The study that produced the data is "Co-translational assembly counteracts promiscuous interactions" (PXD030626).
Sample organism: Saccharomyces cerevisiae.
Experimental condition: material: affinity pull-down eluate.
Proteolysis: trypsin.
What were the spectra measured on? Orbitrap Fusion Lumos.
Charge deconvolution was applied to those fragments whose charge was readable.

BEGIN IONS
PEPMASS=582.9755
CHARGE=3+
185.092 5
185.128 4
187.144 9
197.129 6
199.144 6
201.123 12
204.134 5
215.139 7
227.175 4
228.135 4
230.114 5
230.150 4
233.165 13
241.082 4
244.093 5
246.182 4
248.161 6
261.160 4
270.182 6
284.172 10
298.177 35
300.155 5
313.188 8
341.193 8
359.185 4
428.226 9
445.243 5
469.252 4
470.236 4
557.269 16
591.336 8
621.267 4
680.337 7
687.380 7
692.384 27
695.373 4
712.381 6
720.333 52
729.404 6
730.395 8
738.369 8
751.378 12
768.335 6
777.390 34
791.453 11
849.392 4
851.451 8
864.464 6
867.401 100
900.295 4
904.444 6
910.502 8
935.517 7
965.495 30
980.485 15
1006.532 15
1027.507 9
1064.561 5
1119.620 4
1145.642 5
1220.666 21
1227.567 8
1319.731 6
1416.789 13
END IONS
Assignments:
248.161: y2
591.336: y5
692.384: y6
791.453: y7
185.128: b2
313.188: b3
230.150: y2-H2O
695.373: b7-H2O
Best hit: ALQEATVDQVTTLETK
Match probability: 0.90
Next best: n/a
Chemical formula: C74H127N19O29
Calculated monoisotopic mass: 1745.9047 Da
Precursor mass error: -0.0 ppm
Matched intensity: 11%
Bonds covered: 6 of 15
Residues whose order the peaks leave open: A1-L2, E4-Q9, T12-E14, T15-K16